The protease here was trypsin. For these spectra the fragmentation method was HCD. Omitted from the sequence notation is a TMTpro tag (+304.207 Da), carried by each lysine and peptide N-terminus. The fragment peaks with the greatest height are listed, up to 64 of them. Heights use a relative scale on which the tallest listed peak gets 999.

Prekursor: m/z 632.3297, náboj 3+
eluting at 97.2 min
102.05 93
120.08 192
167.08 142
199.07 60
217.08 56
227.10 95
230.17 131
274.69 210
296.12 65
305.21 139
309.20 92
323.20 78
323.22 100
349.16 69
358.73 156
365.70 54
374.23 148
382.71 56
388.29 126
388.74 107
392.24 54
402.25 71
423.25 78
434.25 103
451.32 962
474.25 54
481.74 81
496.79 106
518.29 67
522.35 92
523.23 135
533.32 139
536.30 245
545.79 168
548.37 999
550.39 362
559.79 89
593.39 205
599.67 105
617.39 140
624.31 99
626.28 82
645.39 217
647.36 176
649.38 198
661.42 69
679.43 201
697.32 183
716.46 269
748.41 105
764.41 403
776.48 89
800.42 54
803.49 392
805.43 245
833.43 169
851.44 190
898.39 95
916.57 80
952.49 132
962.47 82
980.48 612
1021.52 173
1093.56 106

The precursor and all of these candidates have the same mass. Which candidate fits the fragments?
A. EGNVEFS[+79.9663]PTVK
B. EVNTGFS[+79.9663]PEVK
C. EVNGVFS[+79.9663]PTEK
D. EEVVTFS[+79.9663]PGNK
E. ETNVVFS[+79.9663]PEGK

B. The b and y ion matches total 4 for A, 10 for B, 4 for C, 2 for D and 3 for E.

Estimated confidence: 0.99
Annotated peaks: 451.32 [y1 +K], 550.39 [y2 +V], 679.43 [y3 +E], 776.48 [y4 +P], 388.74 [y4++], 434.25 [b1 +E], 533.32 [b2 +V], 647.36 [b3 +N], 748.41 [b4 +T], 805.43 [b5 +G], 661.42 [y3-H2O], 423.25 [y5-H3PO4++], 496.79 [y6-H3PO4++], 1021.52 [b7-H3PO4], 599.67 [precursor-H3PO4+++], 102.05 [imm E], 120.08 [imm F], 305.21 [tag ion]